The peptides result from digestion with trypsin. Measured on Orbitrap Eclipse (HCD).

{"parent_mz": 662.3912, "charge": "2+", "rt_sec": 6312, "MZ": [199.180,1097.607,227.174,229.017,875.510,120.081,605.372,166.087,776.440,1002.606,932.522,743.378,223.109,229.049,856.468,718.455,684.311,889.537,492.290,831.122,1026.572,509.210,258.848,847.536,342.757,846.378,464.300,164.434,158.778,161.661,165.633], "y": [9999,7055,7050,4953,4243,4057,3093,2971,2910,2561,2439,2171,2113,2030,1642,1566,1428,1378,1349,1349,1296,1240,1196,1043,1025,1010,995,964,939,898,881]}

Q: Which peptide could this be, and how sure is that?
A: ILAGILHLGNVGF (0.99)

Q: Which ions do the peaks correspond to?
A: 166.087 -> y1; 223.109 -> y2; 743.378 -> y7; 856.468 -> y8; 1026.572 -> y10; 1097.607 -> y11; 227.174 -> b2; 718.455 -> b7; 1002.606 -> b10; 199.180 -> a2; 120.081 -> imm(F)

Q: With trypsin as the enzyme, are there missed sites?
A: Count: 0.

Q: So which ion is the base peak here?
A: m/z 199.180 is assigned as a2, that is, the first 2 residues (IL), charge 1+, minus CO.